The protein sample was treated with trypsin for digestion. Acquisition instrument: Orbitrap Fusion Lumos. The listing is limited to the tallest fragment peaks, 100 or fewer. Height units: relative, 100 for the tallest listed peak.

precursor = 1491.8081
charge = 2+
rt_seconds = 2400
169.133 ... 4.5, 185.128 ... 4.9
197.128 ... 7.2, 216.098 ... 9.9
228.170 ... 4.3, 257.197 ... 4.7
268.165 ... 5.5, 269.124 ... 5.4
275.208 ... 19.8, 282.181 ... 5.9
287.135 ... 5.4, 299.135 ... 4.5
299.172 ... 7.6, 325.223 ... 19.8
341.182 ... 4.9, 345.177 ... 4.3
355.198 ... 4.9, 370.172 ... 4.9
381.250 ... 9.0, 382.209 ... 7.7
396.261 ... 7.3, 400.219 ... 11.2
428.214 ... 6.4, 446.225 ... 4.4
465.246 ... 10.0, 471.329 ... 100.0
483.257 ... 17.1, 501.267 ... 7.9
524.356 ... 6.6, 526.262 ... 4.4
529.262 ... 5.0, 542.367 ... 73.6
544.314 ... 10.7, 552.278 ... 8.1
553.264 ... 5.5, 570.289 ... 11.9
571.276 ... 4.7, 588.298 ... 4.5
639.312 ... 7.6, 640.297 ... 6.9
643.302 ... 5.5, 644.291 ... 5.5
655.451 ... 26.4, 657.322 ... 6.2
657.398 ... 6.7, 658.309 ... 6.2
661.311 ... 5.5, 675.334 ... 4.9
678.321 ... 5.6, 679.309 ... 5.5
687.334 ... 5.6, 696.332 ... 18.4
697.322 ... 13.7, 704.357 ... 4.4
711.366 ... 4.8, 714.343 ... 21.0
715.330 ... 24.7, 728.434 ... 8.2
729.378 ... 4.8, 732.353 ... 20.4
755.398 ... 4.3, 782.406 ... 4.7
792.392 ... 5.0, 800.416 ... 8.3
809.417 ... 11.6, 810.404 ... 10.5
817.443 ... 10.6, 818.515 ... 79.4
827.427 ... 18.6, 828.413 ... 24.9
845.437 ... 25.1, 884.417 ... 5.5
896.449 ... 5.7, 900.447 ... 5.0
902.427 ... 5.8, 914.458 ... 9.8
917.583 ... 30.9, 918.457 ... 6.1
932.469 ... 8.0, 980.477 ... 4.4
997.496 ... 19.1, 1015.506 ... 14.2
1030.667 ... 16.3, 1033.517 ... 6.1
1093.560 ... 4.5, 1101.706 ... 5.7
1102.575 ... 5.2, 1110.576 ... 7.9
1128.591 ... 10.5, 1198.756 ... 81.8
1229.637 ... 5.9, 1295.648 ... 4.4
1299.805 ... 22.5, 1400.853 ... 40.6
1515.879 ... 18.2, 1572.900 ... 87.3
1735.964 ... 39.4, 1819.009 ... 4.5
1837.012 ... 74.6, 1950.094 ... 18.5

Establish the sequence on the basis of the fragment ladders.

The neutral mass is 2981.602 Da for the 2+ precursor at m/z 1491.8081.

y ions, from the C-terminus, starting at water plus a proton (19.018):
y2 275.208: +256.190 = a gap consistent with K + K
y4 471.329: +196.121 = a gap that could be P + V
y5 542.367: +71.038 = A
y6 655.451: +113.084 = L/I
y7 818.515: +163.064 = Y
y8 917.583: +99.068 = V
y9 1030.667: +113.084 = L/I
y10 1101.706: +71.039 = A
y11 1198.756: +97.050 = P
y12 1299.805: +101.049 = T
y13 1400.853: +101.048 = T
y14 1515.879: +115.026 = D
y15 1572.900: +57.021 = G
y16 1735.964: +163.064 = Y
y17 1837.012: +101.048 = T
y18 1950.094: +113.082 = L/I
Last y ion to MH+: 1032.51 = unidentified residues

Reading from the N-terminal end, the b series starts at a proton (1.007):
b2 185.128: +184.121 = a gap that could be A + L/I
b3 299.172: +114.044 = N
b4 400.219: +101.047 = T
b5 501.267: +101.048 = T
b6 588.298: +87.031 = S
b7 675.334: +87.036 = S
b8 732.353: +57.019 = G
b9 845.437: +113.084 = L/I
b10 932.469: +87.032 = S
b11 1033.517: +101.048 = T

That gives (184.121 Da)NTTSSGLSTLTYGDTTPALVYLA(196.121 Da)(256.190 Da); these steps do not settle the rest. I and L are not distinguished.

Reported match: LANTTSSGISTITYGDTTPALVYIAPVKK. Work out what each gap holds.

LA weighs 184.121, for the gap of 184.121.
PV weighs 196.121, for the gap of 196.121.
KK weighs 256.190, for the gap of 256.190.
Calculated mass 2981.596 Da; observed 2981.602 Da.

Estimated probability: 99%
Peak assignments:
m/z 471.329: y4+
m/z 1572.900: y15+
m/z 1198.756: y11+
m/z 818.515: y7+
m/z 1837.012: y17+
m/z 542.367: y5+
m/z 1400.853: y13+
m/z 1735.964: y16+
m/z 917.583: y8+
m/z 655.451: y6+
m/z 845.437: b9+
m/z 828.413: b9-NH3+
m/z 715.330: b8-NH3+
m/z 1299.805: y12+
m/z 714.343: b8-H2O+
m/z 732.353: b8+
m/z 325.223: PVK internal
m/z 275.208: y2+
m/z 827.427: b9-H2O+
m/z 1950.094: y18+
m/z 1515.879: y14+
m/z 483.257: b5-H2O+
m/z 1030.667: y9+
m/z 1015.506: b11-H2O+
m/z 570.289: b6-H2O+
m/z 400.219: b4+
m/z 544.314: PALVY internal
m/z 817.443: a9+
m/z 1128.591: b12-H2O+
m/z 216.098: NT internal
m/z 914.458: b10-H2O+
m/z 381.250: PALV internal
m/z 932.469: b10+
m/z 501.267: b5+
m/z 382.209: b4-H2O+
m/z 299.172: b3+
m/z 396.261: APVK internal
m/z 197.128: PV internal
m/z 657.398: PALVYI internal
m/z 658.309: b7-NH3+
m/z 657.322: b7-H2O+
m/z 1033.517: b11+
m/z 1229.637: b13-H2O+
m/z 282.181: PAL internal
m/z 1101.706: y10+
m/z 268.165: APV internal
m/z 269.124: ANT-H2O internal
m/z 287.135: ANT internal
m/z 675.334: b7+
m/z 185.128: b2+
m/z 257.197: y2-H2O+
m/z 571.276: b6-NH3+
m/z 588.298: b6+
m/z 169.133: PV-CO internal
m/z 1819.009: y17-H2O+
m/z 704.357: a8+
m/z 228.170: VK internal
m/z 345.177: SSGI internal